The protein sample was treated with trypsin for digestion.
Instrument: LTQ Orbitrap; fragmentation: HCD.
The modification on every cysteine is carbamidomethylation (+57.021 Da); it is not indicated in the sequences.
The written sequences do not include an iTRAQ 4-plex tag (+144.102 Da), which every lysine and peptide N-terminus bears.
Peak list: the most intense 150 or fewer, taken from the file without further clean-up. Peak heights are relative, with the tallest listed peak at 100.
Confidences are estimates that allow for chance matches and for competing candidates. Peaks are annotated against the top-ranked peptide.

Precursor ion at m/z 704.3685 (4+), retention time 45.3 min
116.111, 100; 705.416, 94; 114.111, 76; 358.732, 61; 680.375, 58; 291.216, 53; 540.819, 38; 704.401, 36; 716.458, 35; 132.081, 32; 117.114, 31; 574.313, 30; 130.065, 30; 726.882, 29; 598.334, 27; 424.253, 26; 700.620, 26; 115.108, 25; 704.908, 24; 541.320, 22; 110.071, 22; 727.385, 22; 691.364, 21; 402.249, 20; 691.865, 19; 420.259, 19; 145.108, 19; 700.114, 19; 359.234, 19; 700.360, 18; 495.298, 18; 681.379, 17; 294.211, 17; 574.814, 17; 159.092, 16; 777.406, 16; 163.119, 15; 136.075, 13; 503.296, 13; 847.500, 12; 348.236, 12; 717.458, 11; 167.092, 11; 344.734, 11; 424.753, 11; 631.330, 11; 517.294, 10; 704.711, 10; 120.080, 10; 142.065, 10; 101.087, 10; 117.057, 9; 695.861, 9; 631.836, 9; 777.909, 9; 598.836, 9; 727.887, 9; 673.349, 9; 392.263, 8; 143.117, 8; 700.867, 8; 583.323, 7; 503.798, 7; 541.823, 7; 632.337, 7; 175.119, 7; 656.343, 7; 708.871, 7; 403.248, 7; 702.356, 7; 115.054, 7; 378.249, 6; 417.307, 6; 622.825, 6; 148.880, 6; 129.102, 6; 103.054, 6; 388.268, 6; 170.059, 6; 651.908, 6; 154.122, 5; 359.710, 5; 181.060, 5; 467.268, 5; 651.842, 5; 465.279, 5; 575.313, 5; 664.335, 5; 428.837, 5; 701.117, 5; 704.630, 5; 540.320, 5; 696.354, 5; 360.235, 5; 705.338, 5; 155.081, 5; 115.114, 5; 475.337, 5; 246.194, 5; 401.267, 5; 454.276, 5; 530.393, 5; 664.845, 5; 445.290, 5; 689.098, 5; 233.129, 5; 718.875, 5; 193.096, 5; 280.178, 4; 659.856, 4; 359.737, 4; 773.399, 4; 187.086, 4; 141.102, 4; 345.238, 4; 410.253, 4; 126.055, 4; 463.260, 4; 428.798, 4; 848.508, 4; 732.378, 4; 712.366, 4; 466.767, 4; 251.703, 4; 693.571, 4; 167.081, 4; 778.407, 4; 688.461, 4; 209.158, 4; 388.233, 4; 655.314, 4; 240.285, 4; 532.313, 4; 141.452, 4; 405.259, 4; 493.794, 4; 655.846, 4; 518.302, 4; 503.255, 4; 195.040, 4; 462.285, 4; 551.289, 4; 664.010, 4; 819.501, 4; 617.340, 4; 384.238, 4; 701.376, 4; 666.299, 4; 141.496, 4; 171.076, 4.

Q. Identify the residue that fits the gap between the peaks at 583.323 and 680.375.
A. Observed difference: 97.052. Matching residue: proline (P). Residue mass: 97.053.

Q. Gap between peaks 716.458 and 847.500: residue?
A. Spacing 131.042 -> methionine (M), residue mass 131.040.

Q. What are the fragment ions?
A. 116.111 reporter; 114.111 reporter; 358.732 b4^2; 680.375 y4; 291.216 y1; 540.819 y6^2; 716.458 b4; 117.114 reporter; 574.313 b7^2; 726.882 y10^2; 598.334 y7^2; 424.253 b5^2; 115.108 reporter; 541.320 y6^2 13C; 727.385 y10^2 13C; 691.364 y9^2; 402.249 y2-H2O; 691.865 y9^2 13C; 420.259 y2; 145.108 cleaved tag; 700.114 p-NH3^4; 359.234 b4^2 13C; 700.360 p-NH3^4 13C; 681.379 y4 13C; 294.211 b3^2; 574.814 b7^2 13C; 159.092 W immonium; 777.406 y11^2; 136.075 Y immonium; 847.500 b5; 717.458 b4 13C; 424.753 b5^2 13C; 631.330 b8^2; 517.294 b6^2; 631.836 b8^2 13C; 777.909 y11^2 13C; 598.836 y7^2 13C; 727.887 y10^2 13C2; 673.349 b9-NH3^2; 583.323 y3; 541.823 y6^2 13C2; 632.337 b8^2 13C2; 708.871 b10-NH3^2; 403.248 y2-H2O 13C; 417.307 b1; 622.825 b8-NH3^2; 575.313 b7^2 13C2; 360.235 int. DK-CO; 115.114 reporter; 401.267 int. KQ; 530.393 b2; 359.737 b4^2 13C2; 848.508 b5 13C; 712.366 b15^3; 778.407 y11^2 13C2; 688.461 a4; 209.158 b1^2; 388.233 int. DK; 655.846 y8^2; 819.501 a5

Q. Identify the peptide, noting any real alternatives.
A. KLGEMWNNTAADDKQPYEK 0.99

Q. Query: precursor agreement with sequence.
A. We calculate m/z 704.3699, so the error is -2.0 ppm.

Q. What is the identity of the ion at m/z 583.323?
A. m/z 583.323 is assigned as y3, that is, the last 3 residues (YEK), charge 1+.